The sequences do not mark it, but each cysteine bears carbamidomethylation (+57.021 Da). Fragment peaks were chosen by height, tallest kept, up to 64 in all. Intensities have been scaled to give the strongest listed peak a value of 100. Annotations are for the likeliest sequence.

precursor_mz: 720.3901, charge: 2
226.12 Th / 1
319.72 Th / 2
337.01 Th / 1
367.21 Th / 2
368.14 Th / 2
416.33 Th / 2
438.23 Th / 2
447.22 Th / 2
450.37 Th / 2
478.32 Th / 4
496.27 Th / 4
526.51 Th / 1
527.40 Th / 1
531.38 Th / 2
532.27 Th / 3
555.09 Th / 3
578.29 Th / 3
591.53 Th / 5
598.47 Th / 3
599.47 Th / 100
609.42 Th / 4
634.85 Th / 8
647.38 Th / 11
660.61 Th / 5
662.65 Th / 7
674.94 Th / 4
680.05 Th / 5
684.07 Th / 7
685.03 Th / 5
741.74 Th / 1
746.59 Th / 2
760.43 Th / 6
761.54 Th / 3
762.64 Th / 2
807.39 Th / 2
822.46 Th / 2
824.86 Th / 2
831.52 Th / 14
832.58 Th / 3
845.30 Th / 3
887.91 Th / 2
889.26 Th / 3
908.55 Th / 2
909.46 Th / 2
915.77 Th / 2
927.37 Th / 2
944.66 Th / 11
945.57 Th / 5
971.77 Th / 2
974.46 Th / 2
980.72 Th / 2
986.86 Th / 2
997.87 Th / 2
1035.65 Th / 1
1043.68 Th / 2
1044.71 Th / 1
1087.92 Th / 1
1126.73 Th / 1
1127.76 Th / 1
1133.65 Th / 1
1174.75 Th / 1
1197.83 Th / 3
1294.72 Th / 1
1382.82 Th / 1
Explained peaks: 532.27 [y(4)]; 647.38 [y(5) +D]; 760.43 [y(6) +L]; 831.52 [y(7) +A]; 944.66 [y(8) +L]; 1197.83 [y(11) +PGV]; 599.47 [y(11)(2+)]; 496.27 [b(5)]; 609.42 [b(6) +L]; 908.55 [b(9) +ALD]; 478.32 [b(5)-H2O]; 591.53 [b(6)-H2O]; 761.54 [y(6)+i]; 832.58 [y(7)+i]; 945.57 [y(8)+i]
Call: ELPGVLALDEVER [99%]
Theoretical neutral mass: 1438.7668 Da
Bond coverage: 6 of 12
Order not shown by the fragments: E1-L2, P3-V5, E10-R13

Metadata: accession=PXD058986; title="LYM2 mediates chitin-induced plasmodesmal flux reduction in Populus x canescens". Organism: Populus tremula x Populus alba. Recorded for this sample: strain: INRA 717-1B4; material: leaf; extract: chitin bead affinity pull-down, SDS-PAGE gel slice in-gel tryptic digest. The digest was prepared with trypsin. Measurements were performed with LTQ Orbitrap Velos as the instrument. MS2 resolution: low (0.5 m/z tolerance).